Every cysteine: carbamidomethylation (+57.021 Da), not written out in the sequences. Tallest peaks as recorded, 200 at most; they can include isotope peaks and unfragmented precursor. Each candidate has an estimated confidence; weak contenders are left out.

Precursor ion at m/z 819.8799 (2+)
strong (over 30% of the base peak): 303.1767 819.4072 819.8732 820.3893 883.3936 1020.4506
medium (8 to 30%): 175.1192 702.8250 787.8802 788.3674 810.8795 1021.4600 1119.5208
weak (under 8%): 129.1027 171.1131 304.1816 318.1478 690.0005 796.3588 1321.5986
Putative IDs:
1) GLM[+15.9949]TTVHSYTNDQR (confident)
Elemental formula: C67H107N21O25S; Theoretical neutral mass: 1637.7468 Da; Backbone bonds with an ion: 8 of 13; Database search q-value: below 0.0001
Annotation:
y2 303.1767
y8 1020.4506
y7 883.3936
y1 175.1192
parent-CH4SO++ 787.8802
y9 1119.5208
y8 M+1 1021.4600
parent-H2O++ 810.8795
y6 796.3588
b3 318.1478
b2 171.1131
y2 M+1 304.1816

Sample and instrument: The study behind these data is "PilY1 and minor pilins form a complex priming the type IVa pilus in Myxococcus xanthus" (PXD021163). The sample was taken from Myxococcus xanthus DK 1622. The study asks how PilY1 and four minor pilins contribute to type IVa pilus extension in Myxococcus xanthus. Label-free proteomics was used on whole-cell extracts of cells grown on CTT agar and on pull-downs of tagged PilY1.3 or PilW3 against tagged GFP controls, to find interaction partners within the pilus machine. The sample was digested using trypsin. The peptides were measured on Q Exactive.